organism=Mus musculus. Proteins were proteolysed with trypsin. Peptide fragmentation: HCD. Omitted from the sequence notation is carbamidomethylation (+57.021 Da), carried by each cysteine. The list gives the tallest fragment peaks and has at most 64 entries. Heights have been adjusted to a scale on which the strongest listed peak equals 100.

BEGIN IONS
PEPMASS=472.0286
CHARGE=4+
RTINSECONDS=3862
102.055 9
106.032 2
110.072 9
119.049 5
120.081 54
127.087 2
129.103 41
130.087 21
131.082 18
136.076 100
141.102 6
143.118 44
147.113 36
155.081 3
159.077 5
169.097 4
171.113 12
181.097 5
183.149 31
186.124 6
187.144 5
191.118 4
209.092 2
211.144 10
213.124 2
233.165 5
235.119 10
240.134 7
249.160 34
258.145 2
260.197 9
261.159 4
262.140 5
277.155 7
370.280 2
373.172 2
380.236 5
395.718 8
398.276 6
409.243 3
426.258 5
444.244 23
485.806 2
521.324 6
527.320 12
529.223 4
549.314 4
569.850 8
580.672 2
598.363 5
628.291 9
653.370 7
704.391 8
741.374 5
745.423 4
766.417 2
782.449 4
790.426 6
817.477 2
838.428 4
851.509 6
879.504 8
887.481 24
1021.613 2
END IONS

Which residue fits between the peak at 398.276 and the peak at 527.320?
Peak-to-peak difference 129.044; matches glutamate (E), residue mass 129.043.

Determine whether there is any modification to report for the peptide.
No modifications to list.

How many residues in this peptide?
A total of 18 residues.

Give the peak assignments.
147.113 y1 +K | 260.197 y2 +L | 187.144 y3++ +L | 485.806 y9++ | 521.324 y10++ +A | 569.850 y11++ +P | 380.236 y11+++ | 598.363 y12++ +G | 398.276 b4 | 527.320 b5 +E | 129.103 y1-H2O | 130.087 y1-NH3 | 141.102 b3-H2O++ | 370.280 a4 | 240.134 internal PAA | 102.055 imm(E) | 136.076 imm(Y)

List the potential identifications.
KLGVEYGPAAIREAGLLK (confident, 99%)

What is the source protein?
Arginase-2, mitochondrial (Arg2, O08691), residues 39 to 56.